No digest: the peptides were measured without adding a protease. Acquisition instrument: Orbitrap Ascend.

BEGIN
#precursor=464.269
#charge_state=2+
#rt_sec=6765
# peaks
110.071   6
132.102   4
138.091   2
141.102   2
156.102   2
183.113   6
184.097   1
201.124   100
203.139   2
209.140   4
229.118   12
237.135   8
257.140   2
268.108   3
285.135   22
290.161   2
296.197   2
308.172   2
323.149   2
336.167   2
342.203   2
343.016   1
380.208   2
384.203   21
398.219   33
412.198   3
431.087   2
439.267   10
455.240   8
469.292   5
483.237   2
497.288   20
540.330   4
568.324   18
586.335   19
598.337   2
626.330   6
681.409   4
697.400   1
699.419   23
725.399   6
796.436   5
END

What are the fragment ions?
  132.102 y1
  203.139 y2
  439.267 y4
  586.335 y5
  699.419 y6
  229.118 b2
  342.203 b3
  626.330 b5
  725.399 b6
  796.436 b7
  201.124 a2
  598.337 a5
  697.400 a6
  209.140 int. HV-28
  237.135 int. HV
  257.140 int. FH-28
  285.135 int. FH
  308.172 int. HVA
  384.203 int. FHV
  398.219 int. IFH
  455.240 int. FHVA
  497.288 int. IFHV
  110.071 imm. H

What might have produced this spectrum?
DLIFHVAL
Confidence in the match: 0.99

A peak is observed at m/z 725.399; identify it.
Ion b6 is the peak at m/z 725.399: the first 6 residues (DLIFHV), charge 1+.